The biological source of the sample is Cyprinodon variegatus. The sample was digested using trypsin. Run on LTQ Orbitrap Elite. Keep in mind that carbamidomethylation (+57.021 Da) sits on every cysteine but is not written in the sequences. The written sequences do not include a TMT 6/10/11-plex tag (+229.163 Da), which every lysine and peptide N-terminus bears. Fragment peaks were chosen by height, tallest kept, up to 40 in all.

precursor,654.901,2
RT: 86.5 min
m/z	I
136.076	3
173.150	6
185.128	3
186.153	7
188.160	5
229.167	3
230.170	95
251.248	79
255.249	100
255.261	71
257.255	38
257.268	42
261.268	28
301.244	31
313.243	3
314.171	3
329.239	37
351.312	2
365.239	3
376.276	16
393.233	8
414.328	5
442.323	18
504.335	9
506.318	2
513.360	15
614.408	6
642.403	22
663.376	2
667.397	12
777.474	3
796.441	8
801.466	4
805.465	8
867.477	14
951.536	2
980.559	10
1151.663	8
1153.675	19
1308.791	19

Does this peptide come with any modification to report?
No modification to report.

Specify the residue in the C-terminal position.
The residue is lysine (K).

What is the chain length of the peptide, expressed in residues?
Residue count: 7.

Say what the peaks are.
  230.170 cleaved tag
  329.239 b(1)
  301.244 a(1)
  642.403 b(4)
  1308.791 precursor
  442.323 b(2)
  376.276 y(1)
  513.360 b(3)
  867.477 y(5)
  667.397 y(3)
  980.559 y(6)
  504.335 y(2)
  796.441 y(4)
  805.465 b(5)
  614.408 a(4)
  414.328 a(2)
  314.171 internal IAE
  136.076 Y immonium
  777.474 a(5)

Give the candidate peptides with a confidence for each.
- VIAEYQK	99%

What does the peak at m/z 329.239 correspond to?
The identity of the m/z 329.239 peak is b(1): the first residue (V), charge 1+.

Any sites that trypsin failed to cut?
None.